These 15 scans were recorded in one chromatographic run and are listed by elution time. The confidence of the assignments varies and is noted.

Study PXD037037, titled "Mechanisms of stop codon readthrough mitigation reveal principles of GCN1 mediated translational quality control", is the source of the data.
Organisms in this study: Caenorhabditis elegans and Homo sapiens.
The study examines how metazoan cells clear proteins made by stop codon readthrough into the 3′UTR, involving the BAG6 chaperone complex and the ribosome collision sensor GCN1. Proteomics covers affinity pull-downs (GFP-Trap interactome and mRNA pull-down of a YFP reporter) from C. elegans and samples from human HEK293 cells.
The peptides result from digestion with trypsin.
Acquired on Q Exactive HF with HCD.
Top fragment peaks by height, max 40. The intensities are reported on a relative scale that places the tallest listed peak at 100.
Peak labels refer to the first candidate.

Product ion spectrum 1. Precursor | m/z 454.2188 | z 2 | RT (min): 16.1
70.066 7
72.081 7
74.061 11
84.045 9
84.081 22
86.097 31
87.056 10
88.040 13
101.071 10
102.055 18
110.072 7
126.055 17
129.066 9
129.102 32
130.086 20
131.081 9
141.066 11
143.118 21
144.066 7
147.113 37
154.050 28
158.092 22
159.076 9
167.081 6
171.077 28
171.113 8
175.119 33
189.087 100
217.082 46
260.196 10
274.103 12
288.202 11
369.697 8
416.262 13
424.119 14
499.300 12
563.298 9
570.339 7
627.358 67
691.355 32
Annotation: [(175.12, "y(1)+ +R"), (288.20, "y(2)+ +L"), (416.26, "y(3)+ +Q"), (563.30, "y(4)+ +M[Oxidation]"), (691.36, "y(6)+ +GA"), (217.08, "b(2)+ +SE"), (274.10, "b(3)+ +G"), (158.09, "y(1)-NH3+"), (499.30, "y(4)-CH4SO+"), (570.34, "y(5)-CH4SO+"), (627.36, "y(6)-CH4SO+"), (189.09, "a(2)+"), (84.05, "immonium E-H2O"), (86.10, "immonium L/I"), (101.07, "immonium Q"), (102.06, "immonium E")]
Peptide call: SEGAM[Oxidation]QLR (0.99)
Protein's organism: Caenorhabditis elegans

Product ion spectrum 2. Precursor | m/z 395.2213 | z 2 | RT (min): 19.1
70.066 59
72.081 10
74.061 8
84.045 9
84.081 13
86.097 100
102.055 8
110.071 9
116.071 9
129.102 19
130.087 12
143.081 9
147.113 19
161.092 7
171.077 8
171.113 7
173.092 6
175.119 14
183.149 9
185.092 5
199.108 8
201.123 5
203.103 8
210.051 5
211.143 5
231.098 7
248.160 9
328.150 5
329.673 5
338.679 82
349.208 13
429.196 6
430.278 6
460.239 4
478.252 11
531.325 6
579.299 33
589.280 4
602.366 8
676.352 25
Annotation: [(147.11, "y(1)+ +K"), (248.16, "y(2)+ +T"), (349.21, "y(3)+ +T"), (478.25, "y(4)+ +E"), (579.30, "y(5)+ +T"), (676.35, "y(6)+ +P"), (338.68, "y(6)++"), (211.14, "b(2)+ +LP"), (129.10, "y(1)-H2O+"), (130.09, "y(1)-NH3+"), (460.24, "y(4)-H2O+"), (329.67, "y(6)-H2O++"), (183.15, "a(2)+"), (171.11, "int PT-CO"), (185.09, "int TT-H2O"), (199.11, "int PT"), (203.10, "int TT"), (231.10, "int TE"), (328.15, "int PTE"), (429.20, "int PTET"), (70.07, "immonium P"), (74.06, "immonium T"), (84.05, "immonium E-H2O"), (84.08, "immonium K-NH3"), (86.10, "immonium L/I"), (102.06, "immonium E")]
Peptide call: LPTETTK (0.99)
Protein's organism: Caenorhabditis elegans

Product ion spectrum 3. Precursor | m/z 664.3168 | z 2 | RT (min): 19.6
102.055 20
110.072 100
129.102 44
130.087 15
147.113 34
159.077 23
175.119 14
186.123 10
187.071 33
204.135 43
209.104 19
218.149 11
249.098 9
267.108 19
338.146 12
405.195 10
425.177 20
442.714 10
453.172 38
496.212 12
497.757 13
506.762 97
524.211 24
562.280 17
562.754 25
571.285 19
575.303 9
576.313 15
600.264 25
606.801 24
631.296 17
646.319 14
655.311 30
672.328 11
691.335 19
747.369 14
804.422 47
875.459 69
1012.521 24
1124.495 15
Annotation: [(147.11, "y(1)+ +K"), (204.14, "y(2)+ +G"), (576.31, "y(5)+ +RTD"), (691.34, "y(6)+ +D"), (804.42, "y(7)+ +L"), (875.46, "y(8)+ +A"), (1012.52, "y(9)+ +H"), (506.76, "y(9)++"), (571.29, "y(10)++ +E"), (606.80, "y(11)++ +A"), (187.07, "b(2)+ +DA"), (453.17, "b(4)+ +EH"), (524.21, "b(5)+ +A"), (1124.50, "b(10)+"), (562.75, "b(10)++"), (129.10, "y(1)-H2O+"), (130.09, "y(1)-NH3+"), (186.12, "y(2)-H2O+"), (497.76, "y(9)-H2O++"), (562.28, "y(10)-H2O++"), (159.08, "a(2)+"), (425.18, "a(4)+"), (496.21, "a(5)+"), (655.31, "precursor-H2O++"), (209.10, "int HA"), (249.10, "int EH-H2O"), (267.11, "int EH"), (338.15, "int AEH"), (102.06, "immonium E"), (110.07, "immonium H")]
Peptide call: DAEHALDRTDGK (0.99)
Protein's organism: Caenorhabditis elegans

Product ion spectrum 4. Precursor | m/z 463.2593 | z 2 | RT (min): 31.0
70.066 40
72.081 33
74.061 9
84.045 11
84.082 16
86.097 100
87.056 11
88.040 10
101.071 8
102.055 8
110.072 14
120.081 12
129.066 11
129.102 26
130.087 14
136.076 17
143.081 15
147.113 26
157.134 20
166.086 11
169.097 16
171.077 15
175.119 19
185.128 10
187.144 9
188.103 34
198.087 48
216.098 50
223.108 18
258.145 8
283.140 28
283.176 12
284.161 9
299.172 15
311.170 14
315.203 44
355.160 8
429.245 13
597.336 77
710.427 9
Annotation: [(147.11, "y(1)+ +K"), (315.20, "y(3)+ +PA"), (429.25, "y(4)+ +N"), (597.34, "y(6)+ +PA"), (299.17, "y(6)++"), (710.43, "y(7)+ +I"), (216.10, "b(2)+ +NT"), (129.10, "y(1)-H2O+"), (130.09, "y(1)-NH3+"), (198.09, "b(2)-H2O+"), (311.17, "b(3)-H2O+"), (87.06, "a(1)+"), (188.10, "a(2)+"), (169.10, "int PA"), (283.14, "int PAN"), (70.07, "immonium P"), (74.06, "immonium T"), (84.08, "immonium K-NH3"), (86.10, "immonium L/I")]
Peptide call: NTIPANPAK (0.99)
Protein's organism: Caenorhabditis elegans

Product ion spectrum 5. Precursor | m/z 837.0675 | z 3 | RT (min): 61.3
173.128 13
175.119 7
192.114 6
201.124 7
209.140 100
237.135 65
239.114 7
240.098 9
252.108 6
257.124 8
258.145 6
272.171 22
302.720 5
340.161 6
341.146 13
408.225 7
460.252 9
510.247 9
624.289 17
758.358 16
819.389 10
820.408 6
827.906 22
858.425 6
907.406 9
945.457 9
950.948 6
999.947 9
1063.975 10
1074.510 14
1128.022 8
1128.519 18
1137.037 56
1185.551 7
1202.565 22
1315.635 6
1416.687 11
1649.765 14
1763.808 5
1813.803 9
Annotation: [(460.25, "y(4)+"), (1649.77, "y(14)+"), (1763.81, "y(15)+ +N"), (950.95, "y(16)++ +H"), (1137.04, "y(20)++"), (758.36, "y(20)+++"), (237.14, "b(2)+ +HV"), (258.15, "y(2)-NH3+"), (1128.02, "y(20)-H2O++"), (1128.52, "y(20)-NH3++"), (209.14, "a(2)+"), (252.11, "int HN"), (510.25, "int PAGFH"), (624.29, "int PAGFHN")]
Peptide call: HVPAGFHNPSEDRYVVEDANQK (0.60)

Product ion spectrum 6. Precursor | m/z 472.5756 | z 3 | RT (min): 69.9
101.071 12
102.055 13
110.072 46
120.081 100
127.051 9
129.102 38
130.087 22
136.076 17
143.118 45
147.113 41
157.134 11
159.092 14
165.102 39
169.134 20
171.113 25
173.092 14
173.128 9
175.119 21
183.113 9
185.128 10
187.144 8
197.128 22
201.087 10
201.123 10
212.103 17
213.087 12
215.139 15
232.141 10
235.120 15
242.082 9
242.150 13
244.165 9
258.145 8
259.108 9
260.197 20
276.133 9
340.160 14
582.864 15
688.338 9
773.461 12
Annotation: [(147.11, "y(1)+ +K"), (688.34, "y(5)+"), (276.13, "b(2)+ +FQ"), (129.10, "y(1)-H2O+"), (130.09, "y(1)-NH3+"), (259.11, "b(2)-NH3+"), (340.16, "int QPN"), (101.07, "immonium Q"), (102.06, "immonium E"), (110.07, "immonium H"), (120.08, "immonium F")]
Peptide call: FQPNQIQEHFK (0.90)
Protein's organism: Caenorhabditis elegans

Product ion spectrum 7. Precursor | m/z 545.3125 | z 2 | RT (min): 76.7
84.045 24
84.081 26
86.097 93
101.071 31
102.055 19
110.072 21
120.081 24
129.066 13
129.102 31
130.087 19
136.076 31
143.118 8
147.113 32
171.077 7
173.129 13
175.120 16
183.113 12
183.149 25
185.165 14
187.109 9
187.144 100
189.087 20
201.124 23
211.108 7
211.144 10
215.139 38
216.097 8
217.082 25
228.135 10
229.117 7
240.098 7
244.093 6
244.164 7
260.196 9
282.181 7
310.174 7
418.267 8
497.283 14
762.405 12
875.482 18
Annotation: [(147.11, "y(1)+ +K"), (260.20, "y(2)+ +L"), (418.27, "y(4)+ +SA"), (762.41, "y(7)+ +NTE"), (875.48, "y(8)+ +L"), (215.14, "b(2)+ +TL"), (129.10, "y(1)-H2O+"), (130.09, "y(1)-NH3+"), (187.14, "a(2)+"), (189.09, "int ES-CO"), (216.10, "int NT"), (217.08, "int ES"), (228.14, "int LN"), (84.05, "immonium E-H2O"), (84.08, "immonium K-NH3"), (86.10, "immonium L/I"), (102.06, "immonium E")]
Peptide call: TLLNTESALK (0.99)
Protein's organism: Caenorhabditis elegans

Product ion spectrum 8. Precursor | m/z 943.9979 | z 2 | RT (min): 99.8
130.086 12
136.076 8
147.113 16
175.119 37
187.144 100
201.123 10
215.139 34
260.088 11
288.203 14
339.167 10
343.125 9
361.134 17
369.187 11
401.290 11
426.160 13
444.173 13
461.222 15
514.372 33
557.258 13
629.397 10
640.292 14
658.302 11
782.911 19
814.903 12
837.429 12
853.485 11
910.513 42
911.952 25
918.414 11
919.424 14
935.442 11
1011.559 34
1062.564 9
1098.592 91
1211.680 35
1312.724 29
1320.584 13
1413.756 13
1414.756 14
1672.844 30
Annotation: [(175.12, "y(1)+ +R"), (288.20, "y(2)+ +I"), (401.29, "y(3)+ +L"), (514.37, "y(4)+ +L"), (629.40, "y(5)+ +D"), (853.49, "y(7)+ +SH"), (910.51, "y(8)+ +G"), (1011.56, "y(9)+ +T"), (1098.59, "y(10)+ +S"), (1211.68, "y(11)+ +L"), (1312.72, "y(12)+ +T"), (1672.84, "y(16)+"), (215.14, "b(2)+ +TI"), (557.26, "b(6)-H2O+"), (658.30, "b(7)-H2O+"), (187.14, "a(2)+"), (201.12, "int IS"), (260.09, "int SGD"), (361.13, "int SGDT")]
Peptide call: TISGDTTLSTGSHDLLIR (0.99)
Protein's organism: Caenorhabditis elegans

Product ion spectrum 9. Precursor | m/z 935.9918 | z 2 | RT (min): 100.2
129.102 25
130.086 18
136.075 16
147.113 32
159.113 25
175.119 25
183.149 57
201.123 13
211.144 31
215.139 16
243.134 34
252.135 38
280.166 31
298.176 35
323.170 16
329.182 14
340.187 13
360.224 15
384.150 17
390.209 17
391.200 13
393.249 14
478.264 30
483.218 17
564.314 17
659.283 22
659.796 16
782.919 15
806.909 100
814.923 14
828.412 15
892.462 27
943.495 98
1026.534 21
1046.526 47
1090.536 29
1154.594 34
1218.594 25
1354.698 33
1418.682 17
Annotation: [(175.12, "y(1)+ +R"), (390.21, "y(3)+ +SQ"), (943.50, "y(8)+"), (1090.54, "y(9)+ +M[Oxidation]"), (1218.59, "y(10)+ +Q"), (814.92, "y(14)++"), (243.13, "b(2)+ +IE"), (340.19, "b(3)+ +P"), (1026.53, "y(9)-CH4SO+"), (1154.59, "y(10)-CH4SO+"), (1354.70, "y(12)-CH4SO+"), (215.14, "a(2)+"), (280.17, "int PIS-H2O"), (298.18, "int PIS"), (329.18, "int SIQ")]
Peptide call: IEPISIQM[Oxidation]PNTLQSQR (0.99)
Protein's organism: Caenorhabditis elegans

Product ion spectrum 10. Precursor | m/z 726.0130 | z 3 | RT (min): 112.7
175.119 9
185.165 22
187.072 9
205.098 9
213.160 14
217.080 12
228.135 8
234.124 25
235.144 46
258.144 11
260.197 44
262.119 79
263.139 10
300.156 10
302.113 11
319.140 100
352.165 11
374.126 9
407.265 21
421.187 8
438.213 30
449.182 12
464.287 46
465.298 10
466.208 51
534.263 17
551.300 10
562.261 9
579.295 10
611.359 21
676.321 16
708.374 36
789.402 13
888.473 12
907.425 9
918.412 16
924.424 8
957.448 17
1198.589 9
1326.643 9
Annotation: [(1198.59, "y(9)+"), (1326.64, "y(10)+ +Q"), (957.45, "y(15)++"), (263.14, "b(2)+ +VY"), (258.14, "y(2)-NH3+"), (235.14, "a(2)+")]
Peptide call: VYTDEELQQFEREYAQK (0.60)

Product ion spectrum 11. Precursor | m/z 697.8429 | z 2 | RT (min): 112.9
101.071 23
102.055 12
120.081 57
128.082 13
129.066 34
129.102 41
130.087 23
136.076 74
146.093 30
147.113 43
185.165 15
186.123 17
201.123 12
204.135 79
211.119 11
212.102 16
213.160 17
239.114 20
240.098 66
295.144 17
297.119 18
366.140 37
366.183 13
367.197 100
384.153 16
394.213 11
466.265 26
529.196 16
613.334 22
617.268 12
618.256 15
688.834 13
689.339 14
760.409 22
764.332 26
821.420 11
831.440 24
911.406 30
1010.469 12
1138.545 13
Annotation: [(147.11, "y(1)+ +K"), (204.14, "y(2)+ +G"), (367.20, "y(3)+ +Y"), (466.27, "y(4)+ +V"), (613.33, "y(5)+ +F"), (760.41, "y(6)+ +F"), (831.44, "y(7)+ +A"), (1138.55, "y(10)+ +GSY"), (129.10, "y(1)-H2O+"), (130.09, "y(1)-NH3+"), (186.12, "y(2)-H2O+"), (239.11, "b(2)-H2O+"), (240.10, "b(2)-NH3+"), (297.12, "b(3)-NH3+"), (384.15, "b(4)-NH3+"), (617.27, "b(6)-H2O+"), (618.26, "b(6)-NH3+"), (764.33, "b(7)-H2O+"), (911.41, "b(8)-H2O+"), (1010.47, "b(9)-H2O+"), (101.07, "a(1)+"), (688.83, "precursor-H2O++"), (295.14, "int FF"), (366.18, "int AFF"), (394.21, "int FFV"), (120.08, "immonium F"), (136.08, "immonium Y"), (689.34, "precursor-H2O++ 13C")]
Peptide call: QQGSYAFFVYGK (0.99)
Protein's organism: Caenorhabditis elegans

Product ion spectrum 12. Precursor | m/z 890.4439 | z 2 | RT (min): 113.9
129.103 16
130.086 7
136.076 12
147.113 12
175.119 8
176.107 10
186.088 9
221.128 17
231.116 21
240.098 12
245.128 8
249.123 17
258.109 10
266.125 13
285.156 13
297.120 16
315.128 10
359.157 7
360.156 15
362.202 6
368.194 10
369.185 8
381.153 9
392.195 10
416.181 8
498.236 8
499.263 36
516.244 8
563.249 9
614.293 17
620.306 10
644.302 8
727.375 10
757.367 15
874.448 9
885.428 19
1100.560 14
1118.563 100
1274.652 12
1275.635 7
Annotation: [(147.11, "y(1)+ +K"), (362.20, "y(3)+ +QS"), (499.26, "y(4)+ +H"), (614.29, "y(5)+ +D"), (727.38, "y(6)+ +I"), (874.45, "y(7)+ +F"), (1118.56, "y(9)+ +PF"), (1274.65, "y(11)+ +GV"), (249.12, "b(2)+ +FT"), (563.25, "b(5)+ +EQG"), (129.10, "y(1)-H2O+"), (130.09, "y(1)-NH3+"), (1100.56, "y(9)-H2O+"), (757.37, "y(13)-H2O++"), (231.12, "b(2)-H2O+"), (360.16, "b(3)-H2O+"), (644.30, "b(6)-H2O+"), (221.13, "a(2)+"), (186.09, "int QG"), (240.10, "int EQ-H2O"), (245.13, "int PF"), (258.11, "int EQ"), (266.13, "int HQ"), (285.16, "int QGV"), (297.12, "int EQG-H2O"), (315.13, "int EQG"), (359.16, "int TEQ"), (381.15, "int DHQ"), (392.20, "int PFF"), (416.18, "int TEQG"), (620.31, "int PFFID")]
Peptide call: FTEQGVPFFIDHQSK (0.99)
Protein's organism: Caenorhabditis elegans

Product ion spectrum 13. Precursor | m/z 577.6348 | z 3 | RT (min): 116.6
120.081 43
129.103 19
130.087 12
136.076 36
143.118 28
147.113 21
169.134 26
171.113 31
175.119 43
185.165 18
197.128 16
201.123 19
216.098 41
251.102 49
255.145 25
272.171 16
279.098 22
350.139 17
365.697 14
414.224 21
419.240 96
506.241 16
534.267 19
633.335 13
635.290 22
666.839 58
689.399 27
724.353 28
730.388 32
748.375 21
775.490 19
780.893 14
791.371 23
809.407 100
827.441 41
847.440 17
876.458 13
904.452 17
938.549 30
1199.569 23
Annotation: [(175.12, "y(1)+ +R"), (272.17, "y(2)+ +P"), (419.24, "y(3)+ +F"), (534.27, "y(4)+ +D"), (633.34, "y(5)+ +V"), (730.39, "y(6)+ +P"), (365.70, "y(6)++"), (827.44, "y(7)+ +P"), (414.22, "y(7)++"), (666.84, "y(11)++"), (724.35, "y(12)++ +D"), (780.89, "y(13)++ +I"), (809.41, "y(14)++ +G"), (171.11, "b(2)+ +IG"), (904.45, "b(8)+"), (255.15, "y(2)-NH3+"), (143.12, "a(2)+"), (876.46, "a(8)+"), (169.13, "int PV-CO"), (197.13, "int PV"), (120.08, "immonium F"), (136.08, "immonium Y")]
Peptide call: IGIDGRYEPPVDFPR (0.99)
Protein's organism: Caenorhabditis elegans
Looks chimeric with: LPEHVIPVVIEETEK, 3+, precursor 577.99. Ions: y(1)+ 147.11, y(5)+ 635.29, b(6)+ 689.40, y(6)+ 748.38, y(7)+ 847.44

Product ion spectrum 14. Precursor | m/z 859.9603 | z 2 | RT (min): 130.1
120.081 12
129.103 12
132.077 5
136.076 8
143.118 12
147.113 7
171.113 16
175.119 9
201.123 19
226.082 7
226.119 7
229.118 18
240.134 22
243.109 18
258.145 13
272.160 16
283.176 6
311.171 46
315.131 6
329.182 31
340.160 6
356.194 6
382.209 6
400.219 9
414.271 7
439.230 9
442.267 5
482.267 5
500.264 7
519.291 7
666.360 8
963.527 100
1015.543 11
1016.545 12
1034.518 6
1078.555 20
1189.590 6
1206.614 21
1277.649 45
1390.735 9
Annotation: [(175.12, "y(1)+ +R"), (519.29, "y(5)+"), (666.36, "y(6)+ +F"), (963.53, "y(9)+ +PSL"), (482.27, "y(9)++"), (1078.56, "y(10)+ +D"), (1206.61, "y(11)+ +Q"), (1277.65, "y(12)+ +A"), (1390.74, "y(13)+ +I"), (171.11, "b(2)+ +GI"), (258.15, "b(3)+ +S"), (329.18, "b(4)+ +A"), (442.27, "b(5)+ +I"), (1189.59, "y(11)-NH3+"), (240.13, "b(3)-H2O+"), (311.17, "b(4)-H2O+"), (143.12, "a(2)+"), (414.27, "a(5)+"), (201.12, "int IS"), (272.16, "int ISA"), (315.13, "int AQD"), (120.08, "immonium F")]
Peptide call: GISAIAQDPSLFSGTVR (0.99)
Protein's organism: Caenorhabditis elegans

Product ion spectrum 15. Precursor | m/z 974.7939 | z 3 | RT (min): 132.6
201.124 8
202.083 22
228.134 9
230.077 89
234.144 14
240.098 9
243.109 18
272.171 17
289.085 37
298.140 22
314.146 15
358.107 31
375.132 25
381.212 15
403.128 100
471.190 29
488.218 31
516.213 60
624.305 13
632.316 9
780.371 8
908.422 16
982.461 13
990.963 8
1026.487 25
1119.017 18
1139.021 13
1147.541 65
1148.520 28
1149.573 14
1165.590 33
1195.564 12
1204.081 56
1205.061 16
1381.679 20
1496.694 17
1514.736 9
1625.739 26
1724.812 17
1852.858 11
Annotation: [(234.14, "y(2)+ +SK"), (381.21, "y(3)+ +F"), (624.31, "y(5)+ +NE"), (1165.59, "y(10)+"), (1381.68, "y(12)+ +TD"), (1496.69, "y(13)+ +D"), (1625.74, "y(14)+ +E"), (1724.81, "y(15)+ +V"), (1852.86, "y(16)+ +Q"), (990.96, "y(17)++ +Q"), (1026.49, "y(18)++ +A"), (1119.02, "y(20)++ +GQ"), (1147.54, "y(21)++ +G"), (1204.08, "y(22)++ +I"), (289.09, "b(2)+ +[Acetyl]-MD"), (403.13, "b(3)+ +N"), (516.21, "b(4)+ +I"), (982.46, "y(17)-NH3++"), (1139.02, "y(21)-NH3++"), (1195.56, "y(22)-NH3++"), (375.13, "a(3)+"), (488.22, "a(4)+"), (202.08, "int DN-CO"), (228.13, "int NI"), (230.08, "int DN"), (243.11, "int QN"), (314.15, "int GGQA")]
Peptide call: [Acetyl]-MDNIIGGQAQQVEDTDGTRVQNEFSK (0.99)
Protein's organism: Caenorhabditis elegans